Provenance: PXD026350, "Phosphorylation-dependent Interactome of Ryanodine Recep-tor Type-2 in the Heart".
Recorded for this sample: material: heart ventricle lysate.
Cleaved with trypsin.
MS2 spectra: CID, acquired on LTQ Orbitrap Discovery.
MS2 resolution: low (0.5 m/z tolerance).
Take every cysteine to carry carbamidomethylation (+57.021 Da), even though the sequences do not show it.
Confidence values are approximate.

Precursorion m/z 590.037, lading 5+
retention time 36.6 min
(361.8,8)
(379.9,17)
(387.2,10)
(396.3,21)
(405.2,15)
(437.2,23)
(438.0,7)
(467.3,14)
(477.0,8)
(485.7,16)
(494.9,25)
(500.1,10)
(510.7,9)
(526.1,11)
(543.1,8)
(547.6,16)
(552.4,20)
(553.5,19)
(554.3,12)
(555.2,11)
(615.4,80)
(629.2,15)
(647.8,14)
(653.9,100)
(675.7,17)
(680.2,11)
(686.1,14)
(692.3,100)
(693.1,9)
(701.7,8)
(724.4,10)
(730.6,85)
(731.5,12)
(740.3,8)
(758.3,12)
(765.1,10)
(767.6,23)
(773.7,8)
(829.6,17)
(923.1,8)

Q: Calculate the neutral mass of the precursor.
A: It comes to 2945.149 Da, via (m/z − 1.00728) × 5.

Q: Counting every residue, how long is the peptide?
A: 24 residues long.

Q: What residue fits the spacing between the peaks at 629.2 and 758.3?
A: gap=129.1; residue=glutamate (E); residue mass=129.0

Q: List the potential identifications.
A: {"SCHDEEDDDGEEEVKSFEEKEM[Oxidation]EK": "99%"}

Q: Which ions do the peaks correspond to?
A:
552.4,y(4)
680.2,y(5)
765.1,y(12)^2
829.6,y(13)^2
615.4,y(15)^3
653.9,y(16)^3
692.3,y(17)^3
730.6,y(18)^3
500.1,b(4)
629.2,b(5)
758.3,b(6)
379.9,b(6)^2
437.2,b(7)^2
494.9,b(8)^2
740.3,b(6)-H2O
405.2,y(3)-H2O or y(6)^2